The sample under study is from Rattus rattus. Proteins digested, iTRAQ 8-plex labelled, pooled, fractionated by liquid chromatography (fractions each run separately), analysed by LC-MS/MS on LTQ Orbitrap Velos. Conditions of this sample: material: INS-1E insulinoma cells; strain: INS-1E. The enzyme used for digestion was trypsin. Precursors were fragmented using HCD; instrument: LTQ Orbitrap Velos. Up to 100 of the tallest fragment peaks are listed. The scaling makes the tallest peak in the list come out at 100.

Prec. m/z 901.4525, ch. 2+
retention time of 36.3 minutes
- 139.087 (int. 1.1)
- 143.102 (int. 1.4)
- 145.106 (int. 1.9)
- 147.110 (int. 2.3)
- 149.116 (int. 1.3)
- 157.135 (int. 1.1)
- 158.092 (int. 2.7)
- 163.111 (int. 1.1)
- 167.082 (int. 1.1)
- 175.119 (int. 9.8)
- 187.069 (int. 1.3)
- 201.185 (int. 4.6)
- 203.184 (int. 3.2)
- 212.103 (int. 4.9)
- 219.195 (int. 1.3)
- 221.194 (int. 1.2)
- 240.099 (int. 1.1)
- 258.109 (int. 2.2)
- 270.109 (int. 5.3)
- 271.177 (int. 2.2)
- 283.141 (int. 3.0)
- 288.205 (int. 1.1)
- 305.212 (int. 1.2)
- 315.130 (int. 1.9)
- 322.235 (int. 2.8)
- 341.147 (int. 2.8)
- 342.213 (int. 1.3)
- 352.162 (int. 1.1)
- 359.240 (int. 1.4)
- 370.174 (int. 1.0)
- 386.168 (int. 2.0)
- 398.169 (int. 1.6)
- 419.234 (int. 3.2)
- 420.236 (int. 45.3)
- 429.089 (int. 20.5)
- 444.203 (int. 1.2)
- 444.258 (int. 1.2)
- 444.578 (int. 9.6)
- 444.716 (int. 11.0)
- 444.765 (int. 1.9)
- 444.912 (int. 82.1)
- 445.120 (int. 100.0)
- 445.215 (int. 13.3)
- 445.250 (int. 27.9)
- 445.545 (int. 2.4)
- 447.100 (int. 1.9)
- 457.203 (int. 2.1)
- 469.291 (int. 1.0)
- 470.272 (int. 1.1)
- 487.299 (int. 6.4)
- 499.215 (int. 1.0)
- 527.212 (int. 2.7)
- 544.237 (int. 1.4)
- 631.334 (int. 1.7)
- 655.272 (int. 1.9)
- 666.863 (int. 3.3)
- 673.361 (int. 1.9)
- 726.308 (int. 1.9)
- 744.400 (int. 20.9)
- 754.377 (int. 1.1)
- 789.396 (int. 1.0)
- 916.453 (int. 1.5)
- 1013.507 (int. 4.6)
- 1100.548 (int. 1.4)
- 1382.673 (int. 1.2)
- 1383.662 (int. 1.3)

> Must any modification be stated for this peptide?
The answer is yes: an iTRAQ 8-plex tag on the N-terminus.

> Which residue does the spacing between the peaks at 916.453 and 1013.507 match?
The gap comes to 97.054. The residue that fits is proline (P), residue mass 97.053.

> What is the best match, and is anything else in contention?
[iTRAQ8plex]-DPNASPGDAGEQAIR
Confidence: very strong, 99%

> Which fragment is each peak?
{"y1-NH3": 158.09, "y1": 175.12, "internal-AGE-H2O": 240.10, "internal-AGE": 258.11, "internal-PGD": 270.11, "y2-NH3": 271.18, "internal-PNA": 283.14, "y2": 288.21, "whole tag": 305.21, "internal-GEQ": 315.13, "internal-PGDA": 341.15, "y3-NH3": 342.21, "y3": 359.24, "internal-PNAS": 370.17, "internal-AGEQ": 386.17, "internal-PGDAG": 398.17, "b1": 420.24, "y4-H2O": 469.29, "y4-NH3": 470.27, "y4": 487.30, "internal-PGDAGE": 527.21, "b3": 631.33, "y6": 673.36, "y7": 744.40, "b5": 789.40, "y9": 916.45, "y10": 1013.51, "y11": 1100.55, "y14": 1382.67, "y14 M+1": 1383.66}

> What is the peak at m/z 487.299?
The ion at m/z 487.299 is y4, corresponding to the last 4 residues (QAIR), charge 1+.